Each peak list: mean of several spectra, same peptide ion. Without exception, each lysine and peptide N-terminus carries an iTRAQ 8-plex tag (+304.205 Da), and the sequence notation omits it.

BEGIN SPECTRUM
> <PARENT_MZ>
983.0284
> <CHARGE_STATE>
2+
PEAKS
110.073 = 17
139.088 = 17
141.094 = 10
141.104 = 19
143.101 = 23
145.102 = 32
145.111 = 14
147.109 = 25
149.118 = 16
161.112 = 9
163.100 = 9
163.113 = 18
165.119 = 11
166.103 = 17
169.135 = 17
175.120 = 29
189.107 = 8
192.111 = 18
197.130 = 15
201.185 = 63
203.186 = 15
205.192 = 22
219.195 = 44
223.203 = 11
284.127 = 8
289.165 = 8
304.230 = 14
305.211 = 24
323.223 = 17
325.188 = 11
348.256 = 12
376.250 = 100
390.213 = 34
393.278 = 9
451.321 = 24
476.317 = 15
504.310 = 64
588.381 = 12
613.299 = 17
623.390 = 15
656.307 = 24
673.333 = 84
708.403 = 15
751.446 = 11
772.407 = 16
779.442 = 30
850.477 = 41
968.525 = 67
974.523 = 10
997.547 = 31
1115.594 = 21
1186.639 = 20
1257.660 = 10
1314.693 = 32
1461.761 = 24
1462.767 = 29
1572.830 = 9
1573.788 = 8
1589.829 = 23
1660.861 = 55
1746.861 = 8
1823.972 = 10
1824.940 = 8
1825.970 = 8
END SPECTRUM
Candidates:
1) AQFGAAFPVVPGETGGR | firm, 99%
Modified residues: only the fixed ones
Molecular formula: C82[13C]7H137N24[15N]O25
Monoisotopic mass: 1964.0423 Da
Bond coverage: 12 of 16
Annotated peaks: 175.12 [y1], 289.17 [y3], 390.21 [y4], 673.33 [y7], 772.41 [y8], 968.53 [y10], 1115.59 [y11], 1186.64 [y12], 1257.66 [y13], 1314.69 [y14], 1461.76 [y15], 1589.83 [y16], 376.25 [b1], 504.31 [b2], 708.40 [b4], 779.44 [b5], 850.48 [b6], 997.55 [b7], 656.31 [y7-NH3], 348.26 [a1], 476.32 [a2], 623.39 [a3], 751.45 [a5], 974.52 [precursor-NH3^2], 169.14 [internal-PV-CO], 197.13 [internal-PV], 284.13 [internal-PGE], 305.21 [cleaved tag], 1462.77 [y15 isotope]

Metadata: Sampled organism(s): Escherichia coli. Spectra were acquired by HCD fragmentation.